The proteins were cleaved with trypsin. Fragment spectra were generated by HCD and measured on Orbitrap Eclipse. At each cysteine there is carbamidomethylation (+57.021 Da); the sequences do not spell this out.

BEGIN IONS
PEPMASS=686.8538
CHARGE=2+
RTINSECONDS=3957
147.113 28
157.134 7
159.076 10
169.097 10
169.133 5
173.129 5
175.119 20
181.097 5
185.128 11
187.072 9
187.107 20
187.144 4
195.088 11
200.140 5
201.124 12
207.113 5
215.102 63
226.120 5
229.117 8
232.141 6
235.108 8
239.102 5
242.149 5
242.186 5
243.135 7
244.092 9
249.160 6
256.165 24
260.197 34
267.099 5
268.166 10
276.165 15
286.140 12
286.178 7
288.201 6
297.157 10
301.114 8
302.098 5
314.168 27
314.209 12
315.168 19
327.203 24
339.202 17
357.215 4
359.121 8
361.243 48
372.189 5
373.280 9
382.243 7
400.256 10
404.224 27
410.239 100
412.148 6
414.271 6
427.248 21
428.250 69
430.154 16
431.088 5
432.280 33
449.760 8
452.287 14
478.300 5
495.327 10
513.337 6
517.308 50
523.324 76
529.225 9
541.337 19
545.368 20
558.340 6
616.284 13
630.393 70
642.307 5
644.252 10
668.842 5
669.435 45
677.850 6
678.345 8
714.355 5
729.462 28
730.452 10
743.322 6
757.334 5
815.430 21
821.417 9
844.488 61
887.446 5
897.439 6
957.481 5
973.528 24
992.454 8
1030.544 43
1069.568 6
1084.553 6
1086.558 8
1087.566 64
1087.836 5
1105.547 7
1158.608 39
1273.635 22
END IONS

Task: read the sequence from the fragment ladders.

Precursor at m/z 686.8538 and 2+, hence neutral mass 1371.693 Da.

Beginning at water plus a proton (19.018), read the y ions from the C-terminus:
y1 175.119: +156.101 = R
y2 276.165: +101.046 = T
y3 404.224: +128.059 = Q
y4 517.308: +113.084 = L/I
y5 630.393: +113.085 = L/I
y6 729.462: +99.069 = V
y7 844.488: +115.026 = D
y8 973.528: +129.040 = E
y9 1030.544: +57.016 = G
y10 1087.566: +57.022 = G
y11 1158.608: +71.042 = A
y12 1273.635: +115.027 = D
Taking the last y ion from MH+ leaves 99.07 = V

In the b series, reading runs from the N-terminus and begins at a proton (1.007):
b2 215.102: +214.095 = maybe D + V; order not shown
b3 286.140: +71.038 = A
b? 529.225: +243.085 = maybe D + Q, or E + N, or G + W; order not shown
b? 644.252: +115.027 = D
b? 743.322: +99.070 = V

VDAGGEDVILQTR is the matched peptide, and its calculated mass is 1371.699 Da. The ladders do not distinguish L from I.

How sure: 99%
Peak annotations:
175.119	y1+
187.107	a2+
215.102	b2+
244.092	int(DAG)
276.165	y2+
286.140	b3+
301.114	int(DAGG)
302.098	int(GED)
359.121	int(GGED)
404.224	y3+
517.308	y4+
529.225	b6+
630.393	y5+
644.252	b7+
677.850	precursor-H2O++
678.345	precursor-NH3++
729.462	y6+
743.322	b8+
844.488	y7+
973.528	y8+
1030.544	y9+
1069.568	y10-H2O+
1087.566	y10+
1158.608	y11+
1273.635	y12+